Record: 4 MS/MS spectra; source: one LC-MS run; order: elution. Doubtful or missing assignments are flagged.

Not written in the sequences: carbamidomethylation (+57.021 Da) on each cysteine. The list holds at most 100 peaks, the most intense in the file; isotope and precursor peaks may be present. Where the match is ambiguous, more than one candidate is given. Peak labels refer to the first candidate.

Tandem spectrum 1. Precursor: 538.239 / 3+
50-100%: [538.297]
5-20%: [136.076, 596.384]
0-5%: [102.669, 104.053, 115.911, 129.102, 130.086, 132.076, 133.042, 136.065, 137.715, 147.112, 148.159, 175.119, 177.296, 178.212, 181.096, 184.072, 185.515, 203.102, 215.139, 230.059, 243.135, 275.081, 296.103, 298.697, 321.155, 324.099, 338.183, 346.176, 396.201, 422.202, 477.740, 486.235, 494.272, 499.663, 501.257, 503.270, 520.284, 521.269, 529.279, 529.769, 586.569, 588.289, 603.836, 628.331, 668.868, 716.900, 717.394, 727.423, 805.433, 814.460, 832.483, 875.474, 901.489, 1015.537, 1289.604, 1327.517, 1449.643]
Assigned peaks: y1 147.112; y5 596.384; y5++ 298.697; y6 727.423; y7 814.460; y8 901.489; y9 1015.537; y10++ 588.289; y11 1289.604; y12 1449.643; b2 324.099; y1-H2O 129.102; y1-NH3 130.086; a2 296.103; internal CN 275.081; Imm-M 104.053; Imm-C(cam) 133.042; Imm-Y 136.076
Candidates, best first:
  YCNCNSSMPRPVK	99%
Backbone bonds with an ion: 9 of 12 | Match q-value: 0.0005

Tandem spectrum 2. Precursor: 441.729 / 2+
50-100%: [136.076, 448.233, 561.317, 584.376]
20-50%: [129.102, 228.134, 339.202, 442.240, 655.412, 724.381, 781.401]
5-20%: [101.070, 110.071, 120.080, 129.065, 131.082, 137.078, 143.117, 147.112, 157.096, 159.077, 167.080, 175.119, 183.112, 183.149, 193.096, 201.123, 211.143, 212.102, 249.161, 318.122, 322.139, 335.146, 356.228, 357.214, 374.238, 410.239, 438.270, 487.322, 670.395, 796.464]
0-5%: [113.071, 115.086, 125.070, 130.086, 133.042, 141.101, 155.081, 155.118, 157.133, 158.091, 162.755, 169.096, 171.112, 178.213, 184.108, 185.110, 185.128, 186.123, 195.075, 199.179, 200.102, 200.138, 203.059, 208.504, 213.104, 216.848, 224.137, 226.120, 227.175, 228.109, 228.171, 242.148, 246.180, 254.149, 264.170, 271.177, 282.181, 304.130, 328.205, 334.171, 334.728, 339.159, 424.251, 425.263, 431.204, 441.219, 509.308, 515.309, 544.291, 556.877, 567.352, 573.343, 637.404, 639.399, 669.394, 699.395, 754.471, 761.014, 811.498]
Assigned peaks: y1 175.119; y2 335.146; y3 448.233; y4 561.317; y5 724.381; y6 781.401; b2 159.077; b3 322.139; y1-NH3 158.091; y2-NH3 318.122; y3-NH3 431.204; y4-NH3 544.291; b3-H2O 304.130; a2 131.082; Imm-C(cam) 133.042; Imm-Y 136.076; Imm-Y 13C 137.078
Candidates, best first:
  TGYLICR	99%
Backbone bonds with an ion: 6 of 6 | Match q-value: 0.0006

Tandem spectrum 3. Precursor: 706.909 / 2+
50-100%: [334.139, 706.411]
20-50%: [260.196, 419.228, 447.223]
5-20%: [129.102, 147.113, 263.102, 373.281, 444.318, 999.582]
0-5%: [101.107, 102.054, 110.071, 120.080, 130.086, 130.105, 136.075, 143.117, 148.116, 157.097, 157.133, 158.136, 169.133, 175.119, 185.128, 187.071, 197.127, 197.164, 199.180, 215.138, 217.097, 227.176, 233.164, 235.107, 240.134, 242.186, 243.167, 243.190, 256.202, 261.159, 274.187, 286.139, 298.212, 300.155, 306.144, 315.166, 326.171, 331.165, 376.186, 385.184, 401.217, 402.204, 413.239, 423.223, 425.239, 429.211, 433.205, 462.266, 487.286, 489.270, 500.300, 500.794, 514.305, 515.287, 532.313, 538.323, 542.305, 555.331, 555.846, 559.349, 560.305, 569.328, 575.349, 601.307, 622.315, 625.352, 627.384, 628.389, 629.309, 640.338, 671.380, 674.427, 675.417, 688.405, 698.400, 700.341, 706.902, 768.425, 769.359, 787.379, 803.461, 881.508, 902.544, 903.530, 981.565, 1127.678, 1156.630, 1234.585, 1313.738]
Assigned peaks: y1 175.119; y4 462.266; y5 575.349; y7 803.461; y9 999.582; y9++ 500.300; y10 1127.678; y12 1313.738; b2 157.097; b3 286.139; y9-H2O 981.565; y10-H2O++ 555.331; a2 129.102; parent-NH3++ 698.400; Imm-K 101.107; Imm-E 102.054; a2 13C 130.105
Candidates, best first:
  VGEKPVEVISLSR	90%
Backbone bonds with an ion: 8 of 12 | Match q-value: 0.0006

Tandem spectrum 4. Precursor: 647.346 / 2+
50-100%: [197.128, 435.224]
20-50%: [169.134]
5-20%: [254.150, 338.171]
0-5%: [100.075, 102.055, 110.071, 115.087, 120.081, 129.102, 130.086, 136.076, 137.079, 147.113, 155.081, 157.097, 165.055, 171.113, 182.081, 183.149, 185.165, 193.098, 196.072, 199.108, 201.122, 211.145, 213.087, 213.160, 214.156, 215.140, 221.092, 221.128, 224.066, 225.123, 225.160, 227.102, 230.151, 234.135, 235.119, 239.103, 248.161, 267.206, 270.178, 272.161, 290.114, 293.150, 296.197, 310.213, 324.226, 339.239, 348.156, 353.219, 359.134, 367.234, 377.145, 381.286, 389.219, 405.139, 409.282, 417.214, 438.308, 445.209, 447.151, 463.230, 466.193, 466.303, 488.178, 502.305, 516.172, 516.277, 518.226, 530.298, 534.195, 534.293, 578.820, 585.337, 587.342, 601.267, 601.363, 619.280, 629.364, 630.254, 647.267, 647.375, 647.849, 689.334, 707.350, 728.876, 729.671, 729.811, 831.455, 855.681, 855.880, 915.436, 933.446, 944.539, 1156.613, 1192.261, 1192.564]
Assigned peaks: y1 147.113; y2 248.161; y5 587.342; y7 831.455; y8 944.539; y9++ 530.298; y10 1156.613; y10++ 578.820; b2 235.119; b4 463.230; b6 707.350; b8 933.446; y1-H2O 129.102; y1-NH3 130.086; y2-H2O 230.151; b6-H2O 689.334; b8-H2O 915.436; Imm-E 102.055; Imm-H 110.071; Imm-F 120.081
Candidates, best first:
  HPDLPFPEITK	60%

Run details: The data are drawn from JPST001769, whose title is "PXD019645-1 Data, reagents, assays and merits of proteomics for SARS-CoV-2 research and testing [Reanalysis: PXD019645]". The digesting enzyme was trypsin. Measured on Orbitrap Fusion Lumos.